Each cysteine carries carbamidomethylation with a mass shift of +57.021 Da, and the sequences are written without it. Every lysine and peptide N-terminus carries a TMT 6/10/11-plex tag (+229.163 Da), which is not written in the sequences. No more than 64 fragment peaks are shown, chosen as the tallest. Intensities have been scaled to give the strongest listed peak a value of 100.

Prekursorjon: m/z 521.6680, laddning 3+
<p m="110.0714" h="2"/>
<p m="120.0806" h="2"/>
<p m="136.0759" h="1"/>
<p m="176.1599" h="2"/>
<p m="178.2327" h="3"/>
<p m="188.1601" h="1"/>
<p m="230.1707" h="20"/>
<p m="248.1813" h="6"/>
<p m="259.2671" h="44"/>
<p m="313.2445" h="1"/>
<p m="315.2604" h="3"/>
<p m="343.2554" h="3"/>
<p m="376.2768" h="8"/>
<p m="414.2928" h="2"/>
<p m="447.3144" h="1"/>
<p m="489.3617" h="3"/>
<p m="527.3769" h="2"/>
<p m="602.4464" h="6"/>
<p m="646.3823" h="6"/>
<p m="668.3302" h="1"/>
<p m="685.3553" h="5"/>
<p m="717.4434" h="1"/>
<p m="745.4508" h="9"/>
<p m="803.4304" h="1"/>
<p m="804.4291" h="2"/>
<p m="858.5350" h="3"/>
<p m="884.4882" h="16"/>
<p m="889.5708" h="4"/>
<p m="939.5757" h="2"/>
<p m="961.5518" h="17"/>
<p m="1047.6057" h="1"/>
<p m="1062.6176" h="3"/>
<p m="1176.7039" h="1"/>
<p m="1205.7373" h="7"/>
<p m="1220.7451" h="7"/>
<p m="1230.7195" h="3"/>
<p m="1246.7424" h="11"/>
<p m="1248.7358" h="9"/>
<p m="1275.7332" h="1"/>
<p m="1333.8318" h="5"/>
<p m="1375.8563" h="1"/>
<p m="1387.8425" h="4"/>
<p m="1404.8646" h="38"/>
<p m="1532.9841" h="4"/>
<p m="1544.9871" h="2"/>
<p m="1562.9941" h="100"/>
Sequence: IALLSPDLLK with a sodium ion in place of a proton (+21.982 Da) (unlocalised) (low, 40%) / anything else (low, 60%)
Measured neutral mass: 1561.982 Da
Fragment matches: 230.1707 (whole tag), 315.2604 (a1), 343.2554 (b1), 376.2768 (y1), 414.2928 (b2), 489.3617 (y2), 527.3769 (b3), 602.4464 (y3), 961.5518 (b7), 1220.7451 (y9), 1562.9941 (parent)

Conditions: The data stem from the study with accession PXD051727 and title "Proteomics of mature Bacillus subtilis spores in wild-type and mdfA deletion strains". The sample was sourced from Bacillus subtilis PY79. The sample: strain: PY79; material: mature spores; extract: high pH reversed-phase peptide fraction; fraction: 7. The peptides come from proteins digested with trypsin. Note that the instrument was Orbitrap Fusion.